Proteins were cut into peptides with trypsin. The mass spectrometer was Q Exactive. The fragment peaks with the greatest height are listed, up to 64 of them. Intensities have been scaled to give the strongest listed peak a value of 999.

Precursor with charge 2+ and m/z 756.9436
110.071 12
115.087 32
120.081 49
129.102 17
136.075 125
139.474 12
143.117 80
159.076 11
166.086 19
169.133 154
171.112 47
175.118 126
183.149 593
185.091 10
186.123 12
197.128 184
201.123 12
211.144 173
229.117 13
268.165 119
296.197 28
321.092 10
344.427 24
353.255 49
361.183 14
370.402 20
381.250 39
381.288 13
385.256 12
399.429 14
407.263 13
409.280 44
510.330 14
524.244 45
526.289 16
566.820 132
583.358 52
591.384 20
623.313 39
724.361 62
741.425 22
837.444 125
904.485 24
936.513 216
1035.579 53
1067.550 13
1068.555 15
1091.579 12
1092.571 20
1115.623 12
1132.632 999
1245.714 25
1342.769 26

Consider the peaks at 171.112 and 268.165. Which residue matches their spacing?
The separation is 97.053, consistent with proline (P) at residue mass 97.053.

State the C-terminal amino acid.
R, arginine.

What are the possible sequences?
GLPIPVVITVYADR
How sure: 99%
Competing matches: none

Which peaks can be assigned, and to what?
136.075 (imm. Y), 143.117 (a2), 169.133 (int PV-CO), 171.112 (b2), 175.118 (y1), 183.149 (int LP-CO), 197.128 (int PV), 201.123 (int TV), 211.144 (int LP), 268.165 (b3), 296.197 (int PVV), 353.255 (a4), 361.183 (y3), 381.250 (b4), 407.263 (int PIPV), 409.280 (int IPVV), 510.330 (int PVVIT), 524.244 (y4), 566.820 (y10²⁺), 623.313 (y5), 724.361 (y6), 837.444 (y7), 936.513 (y8), 1035.579 (y9), 1132.632 (y10), 1245.714 (y11), 1342.769 (y12)

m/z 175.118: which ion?
The signal at m/z 175.118 is annotated y1: the last residue (R), charge 1+.

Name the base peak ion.
The signal at m/z 1132.632 is annotated y10: the last 10 residues (PVVITVYADR), charge 1+.

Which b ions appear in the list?
b2, b3 and b4.

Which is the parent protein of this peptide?
Large ribosomal subunit protein uL11 (rplK, P0A7J9, Escherichia coli), residues 52 to 65.